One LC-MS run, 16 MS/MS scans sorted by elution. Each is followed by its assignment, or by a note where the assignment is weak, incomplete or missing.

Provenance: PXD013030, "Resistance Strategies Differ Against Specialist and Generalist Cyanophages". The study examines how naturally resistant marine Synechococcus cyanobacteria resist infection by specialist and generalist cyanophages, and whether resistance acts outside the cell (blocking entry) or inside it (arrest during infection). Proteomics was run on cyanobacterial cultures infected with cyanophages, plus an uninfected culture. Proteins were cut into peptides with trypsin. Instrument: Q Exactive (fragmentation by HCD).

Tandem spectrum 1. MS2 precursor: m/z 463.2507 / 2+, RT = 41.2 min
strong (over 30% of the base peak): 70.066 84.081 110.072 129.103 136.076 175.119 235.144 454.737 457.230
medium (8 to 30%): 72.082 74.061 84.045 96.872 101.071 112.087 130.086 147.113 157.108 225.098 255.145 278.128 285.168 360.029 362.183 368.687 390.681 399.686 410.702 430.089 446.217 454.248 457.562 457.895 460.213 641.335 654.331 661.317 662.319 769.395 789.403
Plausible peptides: {"RQPGSQPR": "98%"}
Monoisotopic mass: 924.4890 Da
Matched intensity: 34%
Explained peaks:
70.07 imm P
84.05 imm Q-NH3
101.07 imm Q
112.09 imm R-NH3
157.11 y1-H2O
175.12 y1
255.15 y2-NH3
285.17 b2
454.25 precursor-H2O^2+
454.74 precursor-NH3^2+
641.34 y6
654.33 b6
769.40 y7

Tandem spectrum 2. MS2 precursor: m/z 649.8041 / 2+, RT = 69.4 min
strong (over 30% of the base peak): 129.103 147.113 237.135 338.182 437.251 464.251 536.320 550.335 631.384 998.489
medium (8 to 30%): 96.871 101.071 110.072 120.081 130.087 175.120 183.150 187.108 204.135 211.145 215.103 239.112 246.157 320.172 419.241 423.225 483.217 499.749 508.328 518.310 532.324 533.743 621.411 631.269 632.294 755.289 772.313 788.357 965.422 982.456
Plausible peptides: {"GDQPLNDTPDAR": "90%"}
Monoisotopic mass: 1297.5899 Da
Matched intensity: 11%
Explained peaks:
101.07 imm Q
175.12 y1
246.16 y2
499.75 y9^2+
788.36 y7
998.49 y9

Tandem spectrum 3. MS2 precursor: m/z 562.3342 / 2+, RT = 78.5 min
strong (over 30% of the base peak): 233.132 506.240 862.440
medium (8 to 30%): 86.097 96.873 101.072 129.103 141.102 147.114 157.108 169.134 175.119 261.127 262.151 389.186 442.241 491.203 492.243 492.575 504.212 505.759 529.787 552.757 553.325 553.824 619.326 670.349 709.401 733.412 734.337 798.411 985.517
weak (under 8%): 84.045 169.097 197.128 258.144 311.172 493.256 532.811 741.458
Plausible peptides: {"RPEPVVASLR": "60%", "another sequence or form": "40%"}
Explained peaks:
84.05 imm E-H2O
86.10 imm L/I
157.11 y1-H2O
175.12 y1
553.33 precursor-H2O^2+
553.82 precursor-NH3^2+
741.46 y7
Likely interfering peptide: M[+15.9949]LQDIPSM[+15.9949]R [z=2] - b2 261.13, b3 389.19, b4 504.21, y4 506.24, y5 619.33

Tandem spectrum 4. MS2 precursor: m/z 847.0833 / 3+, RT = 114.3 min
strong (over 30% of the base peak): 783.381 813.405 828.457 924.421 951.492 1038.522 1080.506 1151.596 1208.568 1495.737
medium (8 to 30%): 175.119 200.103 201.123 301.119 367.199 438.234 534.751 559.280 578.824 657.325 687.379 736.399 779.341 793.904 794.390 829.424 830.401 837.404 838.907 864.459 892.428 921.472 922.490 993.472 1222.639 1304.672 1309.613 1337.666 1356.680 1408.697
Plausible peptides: {"DKGSGKEQSISITGASTLSDSEVDK": "90%"}
Monoisotopic mass: 2538.2297 Da
Matched intensity: 18%
Explained peaks:
559.28 b11^2+
779.34 y7
830.40 b8
892.43 y8
993.47 y9
1080.51 y10
1208.57 y12
1309.61 y13
Likely interfering peptide: AQSADALSSQANIAGYK [z=2] - b2 200.10, y3 367.20, y4 438.23, b7 657.33, y7 736.40, y8 864.46, y9 951.49, y10 1038.52, y12 1222.64, y13 1337.67, y15 1495.74

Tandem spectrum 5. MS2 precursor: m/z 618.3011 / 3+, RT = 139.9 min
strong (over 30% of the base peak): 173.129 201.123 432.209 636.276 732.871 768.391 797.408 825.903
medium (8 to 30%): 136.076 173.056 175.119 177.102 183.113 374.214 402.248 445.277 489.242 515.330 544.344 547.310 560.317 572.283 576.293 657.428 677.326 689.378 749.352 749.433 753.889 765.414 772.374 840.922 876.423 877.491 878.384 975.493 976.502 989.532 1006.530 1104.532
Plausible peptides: {"DGSSYRPLVELM[+15.9949]DQAR": "99%"}
Monoisotopic mass: 1851.8785 Da
Matched intensity: 30%
Explained peaks:
136.08 imm Y
173.06 b2
175.12 y1
374.21 y3
489.24 y4
636.28 y5
753.89 y12^2+
797.41 y13^2+
840.92 y14^2+
876.42 b8
975.49 b9
976.50 b9 isotope
1104.53 b10

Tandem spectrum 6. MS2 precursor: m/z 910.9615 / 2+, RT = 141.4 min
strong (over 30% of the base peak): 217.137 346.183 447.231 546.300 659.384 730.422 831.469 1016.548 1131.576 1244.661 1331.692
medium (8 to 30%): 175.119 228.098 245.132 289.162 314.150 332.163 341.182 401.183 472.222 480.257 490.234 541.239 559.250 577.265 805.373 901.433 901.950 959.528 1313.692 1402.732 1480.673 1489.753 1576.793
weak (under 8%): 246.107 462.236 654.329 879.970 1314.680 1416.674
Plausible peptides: {"MLSSASLDGQTALVTGGGR": "99%"}
Monoisotopic mass: 1819.9098 Da
Matched intensity: 90%
Explained peaks:
175.12 y1
217.14 a2
228.10 internal-SSA-H2O
245.13 b2
246.11 internal-SSA
289.16 y3
314.15 b3-H2O
332.16 b3
346.18 y4
401.18 b4-H2O
447.23 y5
462.24 a5
472.22 b5-H2O
490.23 b5
546.30 y6
559.25 b6-H2O
577.27 b6
659.38 y7
730.42 y8
805.37 b8
831.47 y9
901.95 precursor-H2O^2+
959.53 y10
1016.55 y11
1131.58 y12
1244.66 y13
1313.69 y14-H2O
1331.69 y14
1402.73 y15
1489.75 y16
1576.79 y17

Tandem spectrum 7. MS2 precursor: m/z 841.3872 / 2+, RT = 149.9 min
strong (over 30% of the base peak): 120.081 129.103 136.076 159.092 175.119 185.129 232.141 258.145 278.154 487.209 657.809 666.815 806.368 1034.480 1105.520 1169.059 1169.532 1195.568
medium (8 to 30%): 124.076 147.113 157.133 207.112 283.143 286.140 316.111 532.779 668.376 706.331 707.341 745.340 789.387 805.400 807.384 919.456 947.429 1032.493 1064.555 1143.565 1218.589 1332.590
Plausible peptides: {"YWHPFTESAVADMK": "90%"}
Monoisotopic mass: 1680.7606 Da
Matched intensity: 44%
Explained peaks:
120.08 imm F
129.10 y1-H2O
136.08 imm Y
147.11 y1
159.09 imm W
258.15 internal-SAV
278.15 y2
286.14 internal-VAD
487.21 b3
657.81 y12-H2O^2+
666.82 y12^2+
1195.57 y11

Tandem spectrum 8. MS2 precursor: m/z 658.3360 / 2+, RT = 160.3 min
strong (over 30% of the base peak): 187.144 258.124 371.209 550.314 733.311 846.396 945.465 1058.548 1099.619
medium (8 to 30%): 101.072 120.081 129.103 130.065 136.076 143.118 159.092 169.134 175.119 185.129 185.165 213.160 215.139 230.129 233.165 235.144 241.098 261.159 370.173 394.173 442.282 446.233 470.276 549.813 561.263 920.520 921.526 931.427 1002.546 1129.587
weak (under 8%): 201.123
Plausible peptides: {"WALVLGDDEAAR": "99%"}
Monoisotopic mass: 1314.6568 Da
Matched intensity: 53%
Explained peaks:
159.09 imm W
175.12 y1
185.13 internal-AL
185.17 internal-LV-CO
213.16 internal-LV
230.13 a2
258.12 b2
371.21 b3
442.28 a4
446.23 y4
470.28 b4
561.26 y5
733.31 y7
846.40 y8
945.47 y9
1058.55 y10
1129.59 y11

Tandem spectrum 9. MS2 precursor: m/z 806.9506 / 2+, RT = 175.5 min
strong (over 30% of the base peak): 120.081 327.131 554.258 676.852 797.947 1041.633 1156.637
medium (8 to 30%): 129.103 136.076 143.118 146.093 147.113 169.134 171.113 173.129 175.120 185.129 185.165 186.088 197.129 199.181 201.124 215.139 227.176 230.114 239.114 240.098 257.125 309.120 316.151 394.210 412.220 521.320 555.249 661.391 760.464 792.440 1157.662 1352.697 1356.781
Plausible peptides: {"QQSLDPALVSALATAK": "90%"}
Monoisotopic mass: 1611.8832 Da
Matched intensity: 54%
Explained peaks:
129.10 y1-H2O
147.11 y1
185.13 internal-AL
201.12 y2-NH3
239.11 b2-H2O
240.10 b2-NH3
257.13 b2
316.15 internal-SLD
327.13 b3-NH3
521.32 y11^2+
554.26 b5-H2O
555.25 b5-NH3
661.39 y7
760.46 y8
797.95 precursor-H2O^2+
1041.63 y11
1356.78 y14

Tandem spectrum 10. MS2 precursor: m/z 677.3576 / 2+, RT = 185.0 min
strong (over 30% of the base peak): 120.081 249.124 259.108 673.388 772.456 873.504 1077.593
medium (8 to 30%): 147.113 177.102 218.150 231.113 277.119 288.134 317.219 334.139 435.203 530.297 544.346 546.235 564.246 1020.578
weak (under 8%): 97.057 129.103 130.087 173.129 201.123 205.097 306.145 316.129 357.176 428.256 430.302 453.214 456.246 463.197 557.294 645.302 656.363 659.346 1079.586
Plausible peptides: {"EFGFTVENLVAK": "99%"}
Monoisotopic mass: 1352.6976 Da
Matched intensity: 85%
Explained peaks:
120.08 imm F
129.10 y1-H2O
130.09 y1-NH3
147.11 y1
177.10 internal-FG-CO
201.12 y2-NH3
205.10 internal-FG
218.15 y2
249.12 a2
259.11 b2-H2O
277.12 b2
306.15 a3
316.13 b3-H2O
317.22 y3
334.14 b3
357.18 internal-ENL
430.30 y4
453.21 internal-FGFT
456.25 internal-VENL
463.20 b4-H2O
530.30 y10-H2O^2+
544.35 y5
564.25 b5-H2O
656.36 y6-NH3
673.39 y6
772.46 y7
873.50 y8
1020.58 y9
1077.59 y10

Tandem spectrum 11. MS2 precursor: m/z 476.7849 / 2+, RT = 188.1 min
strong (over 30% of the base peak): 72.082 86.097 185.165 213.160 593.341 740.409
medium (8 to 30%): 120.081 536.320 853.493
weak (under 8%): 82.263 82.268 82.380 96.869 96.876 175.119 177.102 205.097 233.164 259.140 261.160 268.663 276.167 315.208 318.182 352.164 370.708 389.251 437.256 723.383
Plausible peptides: {"VLFGFLTR": "99%"}
Monoisotopic mass: 951.5542 Da
Matched intensity: 96%
Explained peaks:
72.08 imm V
86.10 imm L/I
120.08 imm F
175.12 y1
177.10 internal-FG-CO
185.17 a2
205.10 internal-FG
213.16 b2
233.16 internal-LF-CO
259.14 y2-NH3
261.16 internal-LF
268.66 y4^2+
276.17 y2
318.18 internal-LFG
352.16 internal-FGF
370.71 y6^2+
389.25 y3
536.32 y4
593.34 y5
723.38 y6-NH3
740.41 y6
853.49 y7

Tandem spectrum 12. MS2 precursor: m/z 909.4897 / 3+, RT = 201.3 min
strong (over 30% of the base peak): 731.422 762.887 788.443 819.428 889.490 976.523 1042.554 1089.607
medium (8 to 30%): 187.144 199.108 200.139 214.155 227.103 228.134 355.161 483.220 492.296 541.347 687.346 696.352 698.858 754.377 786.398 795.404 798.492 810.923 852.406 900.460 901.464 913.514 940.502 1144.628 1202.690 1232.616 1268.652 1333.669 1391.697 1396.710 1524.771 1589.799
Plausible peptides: {"RITGISGLDEPEQQLLSTGPAAAVFR": "99%"}
Monoisotopic mass: 2725.4399 Da
Matched intensity: 75%
Explained peaks:
199.11 internal-EP-CO
227.10 internal-EP
355.16 internal-PEQ
483.22 internal-PEQQ
492.30 y4
541.35 b5
698.86 b13^2+
731.42 y7
754.38 b14-NH3^2+
762.89 b14^2+
788.44 y8
798.49 b8
810.92 b15-NH3^2+
819.43 b15^2+
889.49 y9
913.51 b9
976.52 y10
1042.55 b10
1089.61 y11
1202.69 y12
1268.65 b12
1396.71 b13
1524.77 b14

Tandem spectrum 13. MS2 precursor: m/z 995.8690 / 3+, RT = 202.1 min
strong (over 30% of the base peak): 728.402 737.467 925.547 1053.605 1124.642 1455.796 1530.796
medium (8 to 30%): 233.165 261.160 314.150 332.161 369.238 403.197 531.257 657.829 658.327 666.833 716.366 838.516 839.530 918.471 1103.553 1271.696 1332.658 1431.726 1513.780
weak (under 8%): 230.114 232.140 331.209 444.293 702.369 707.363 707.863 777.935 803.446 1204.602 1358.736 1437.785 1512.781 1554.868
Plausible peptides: {"LFLDKWDGQTQVVPSFAGASTPPVIVGR": "99%"}
Monoisotopic mass: 2984.5760 Da
Matched intensity: 97%
Explained peaks:
230.11 internal-QT
232.14 y2
233.17 a2
261.16 b2
314.15 internal-PSF-H2O
331.21 y3
332.16 internal-PSF
369.24 y7^2+
403.20 internal-PSFA
444.29 y4
531.26 internal-PSFAGA
657.83 b11-H2O^2+
658.33 b11-H2O^2+ isotope
666.83 b11^2+
707.36 b12-H2O^2+
707.86 b12-H2O^2+ isotope
716.37 b12^2+
728.40 y15^2+
737.47 y7
777.94 y16^2+
803.45 b6
838.52 y8
918.47 b7
925.55 y9
1053.61 y11
1103.55 b9
1124.64 y12
1204.60 b10
1332.66 b11
1358.74 y14
1431.73 b12
1437.79 y15-H2O
1455.80 y15
1512.78 b13-H2O
1513.78 b13-NH3
1530.80 b13
1554.87 y16

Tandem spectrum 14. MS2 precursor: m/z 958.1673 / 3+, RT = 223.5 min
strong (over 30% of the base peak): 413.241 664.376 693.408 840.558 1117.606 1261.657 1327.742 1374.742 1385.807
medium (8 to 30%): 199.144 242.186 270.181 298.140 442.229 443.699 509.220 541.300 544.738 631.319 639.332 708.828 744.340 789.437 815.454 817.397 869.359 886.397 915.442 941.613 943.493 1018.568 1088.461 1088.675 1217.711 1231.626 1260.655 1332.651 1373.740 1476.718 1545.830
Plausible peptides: {"QVEDTNQAMAITGGAPAEFTPVLLGITK": "90%"}
Monoisotopic mass: 2871.4688 Da
Matched intensity: 29%
Explained peaks:
298.14 internal-PAE
693.41 y13^2+
840.56 y8
869.36 b8-NH3
886.40 b8
941.61 y9
1088.46 b10
1088.68 y10
1217.71 y11
1385.81 y13
Likely interfering peptide: GELAAVLNQGTADITALTR [z=2] - b5 442.23, b6 541.30, y12 1260.66, y13 1373.74

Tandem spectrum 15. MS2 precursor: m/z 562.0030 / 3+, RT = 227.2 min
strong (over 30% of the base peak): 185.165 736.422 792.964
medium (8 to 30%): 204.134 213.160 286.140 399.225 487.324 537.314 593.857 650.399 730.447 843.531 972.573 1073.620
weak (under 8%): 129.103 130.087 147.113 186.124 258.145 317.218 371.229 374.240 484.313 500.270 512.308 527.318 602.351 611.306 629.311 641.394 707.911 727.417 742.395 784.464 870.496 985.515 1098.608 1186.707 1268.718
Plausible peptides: {"VLGDLLTELKDLGLGK": "99%"}
Monoisotopic mass: 1682.9818 Da
Matched intensity: 92%
Explained peaks:
129.10 y1-H2O
130.09 y1-NH3
147.11 y1
185.17 a2
186.12 y2-H2O
204.13 y2
213.16 b2
286.14 internal-LGD
317.22 y3
371.23 internal-ELK
374.24 y4
399.23 internal-LGDL
487.32 y5
537.31 y10^2+
593.86 y11^2+
602.35 y6
641.39 y12-H2O^2+
650.40 y12^2+
707.91 y13^2+
727.42 y14-H2O^2+
730.45 y7
736.42 y14^2+
792.96 y15^2+
843.53 y8
972.57 y9
1073.62 y10
1186.71 y11

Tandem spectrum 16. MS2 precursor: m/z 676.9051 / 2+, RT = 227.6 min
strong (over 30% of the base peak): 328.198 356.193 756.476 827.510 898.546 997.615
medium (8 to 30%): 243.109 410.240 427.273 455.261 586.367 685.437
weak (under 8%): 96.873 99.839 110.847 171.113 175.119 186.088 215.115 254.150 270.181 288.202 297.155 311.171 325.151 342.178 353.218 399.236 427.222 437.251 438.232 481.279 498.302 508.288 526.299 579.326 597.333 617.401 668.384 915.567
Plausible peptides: {"GGAGLVAAAVNALLR": "99%"}
Monoisotopic mass: 1351.7936 Da
Matched intensity: 80%
Explained peaks:
171.11 internal-GL
175.12 y1
186.09 b3
215.12 a4
243.11 b4
270.18 internal-GLV
288.20 y2
328.20 a5
356.19 b5
437.25 b6-H2O
455.26 b6
498.30 a7
508.29 b7-H2O
526.30 b7
579.33 b8-H2O
586.37 y5
597.33 b8
685.44 y6
756.48 y7
827.51 y8
898.55 y9
997.62 y10